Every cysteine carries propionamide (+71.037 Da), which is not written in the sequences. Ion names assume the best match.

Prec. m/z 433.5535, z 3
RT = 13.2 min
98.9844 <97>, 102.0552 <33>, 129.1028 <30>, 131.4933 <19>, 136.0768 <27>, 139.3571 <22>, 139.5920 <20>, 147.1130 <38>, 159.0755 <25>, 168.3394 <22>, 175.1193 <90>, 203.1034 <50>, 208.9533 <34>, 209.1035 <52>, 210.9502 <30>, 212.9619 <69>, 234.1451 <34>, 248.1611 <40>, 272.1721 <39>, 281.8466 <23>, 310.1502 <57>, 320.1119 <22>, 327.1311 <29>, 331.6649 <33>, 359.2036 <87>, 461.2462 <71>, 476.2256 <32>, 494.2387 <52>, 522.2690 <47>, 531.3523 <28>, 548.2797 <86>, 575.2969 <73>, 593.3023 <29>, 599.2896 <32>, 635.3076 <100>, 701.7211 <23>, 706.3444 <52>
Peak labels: 175.1193 is y1 +R, 461.2462 is y4 +SQA, 548.2797 is y5 +S, 635.3076 is y6 +S, 706.3444 is y7 +A, 209.1035 is b2 +AH, 310.1502 is b3 +T, 494.2387 is b5 +PS, 593.3023 is b6 +V, 476.2256 is b5-H2O, 575.2969 is b6-H2O, 159.0755 is internal-AS
Putative IDs:
  AHTPSVASSSQAR	secure, 99%
Molecular formula: C52H87N19O20
Calculated monoisotopic mass: 1297.6375 Da
Bond coverage: 8 of 12
Taxon: Bos taurus
Neutral mass: 1297.639 Da
Stretches of unproven order: A1-H2, P4-S5, S10-A12

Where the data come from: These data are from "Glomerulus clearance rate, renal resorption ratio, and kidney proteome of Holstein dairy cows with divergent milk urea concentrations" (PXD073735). This one is from Bos taurus. The sample: strain: German Holstein; material: kidney cortex and medulla; medium: total mixed ration, 15% crude protein. Digestion enzyme: trypsin. Data acquired on Q Exactive HF.